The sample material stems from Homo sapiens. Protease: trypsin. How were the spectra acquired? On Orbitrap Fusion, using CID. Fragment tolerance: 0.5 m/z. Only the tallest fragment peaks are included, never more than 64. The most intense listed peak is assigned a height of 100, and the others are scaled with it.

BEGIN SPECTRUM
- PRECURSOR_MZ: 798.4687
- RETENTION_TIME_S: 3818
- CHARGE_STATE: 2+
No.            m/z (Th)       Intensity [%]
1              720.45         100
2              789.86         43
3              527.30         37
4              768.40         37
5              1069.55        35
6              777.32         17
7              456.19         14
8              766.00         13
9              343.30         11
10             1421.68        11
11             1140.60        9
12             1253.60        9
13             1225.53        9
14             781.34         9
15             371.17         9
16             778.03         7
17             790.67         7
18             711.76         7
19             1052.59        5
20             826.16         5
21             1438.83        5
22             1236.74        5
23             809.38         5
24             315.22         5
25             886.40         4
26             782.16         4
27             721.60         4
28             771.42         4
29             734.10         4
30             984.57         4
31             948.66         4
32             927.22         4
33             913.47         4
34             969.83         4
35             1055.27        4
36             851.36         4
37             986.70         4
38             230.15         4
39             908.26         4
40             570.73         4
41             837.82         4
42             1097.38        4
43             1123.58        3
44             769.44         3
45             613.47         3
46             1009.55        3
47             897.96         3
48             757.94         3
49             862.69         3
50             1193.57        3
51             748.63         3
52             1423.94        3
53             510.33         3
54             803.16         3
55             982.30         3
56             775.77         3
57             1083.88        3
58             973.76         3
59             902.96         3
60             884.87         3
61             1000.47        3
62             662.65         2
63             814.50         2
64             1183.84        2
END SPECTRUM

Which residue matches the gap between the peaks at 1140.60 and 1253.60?
gap=113.00; residue=leucine or isoleucine (L/I); residue mass=113.08

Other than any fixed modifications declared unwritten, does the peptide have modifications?
Yes. On the peptide: a TMT 6/10/11-plex tag on the N-terminus.

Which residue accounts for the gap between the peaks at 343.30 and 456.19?
Spacing 112.89 -> leucine or isoleucine (L/I), residue mass 113.08.

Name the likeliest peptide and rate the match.
[+229.1629]-IIAPANMERPVR
Assignment confidence: 0.99
Runners-up: none found

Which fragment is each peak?
371.17 y(3), 1140.60 y(10), 570.73 y(10)++, 1253.60 y(11), 343.30 b(1), 456.19 b(2), 809.38 b(6), 1225.53 b(9), 1421.68 b(11), 1123.58 y(10)-NH3, 1236.74 y(11)-NH3, 315.22 a(1), 781.34 a(6), 527.30 y(4) or b(3), 1069.55 y(9) or b(8), 789.86 prec-H2O++

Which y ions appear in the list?
y3, y10 and y11.

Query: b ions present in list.
b1, b2, b6, b9 and b11.

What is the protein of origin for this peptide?
Abl interactor 1 (ABI1, Q8IZP0), residues 124 to 135.

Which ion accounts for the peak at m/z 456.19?
m/z 456.19 is labelled b(2), which refers to the first 2 residues (II), charge 1+.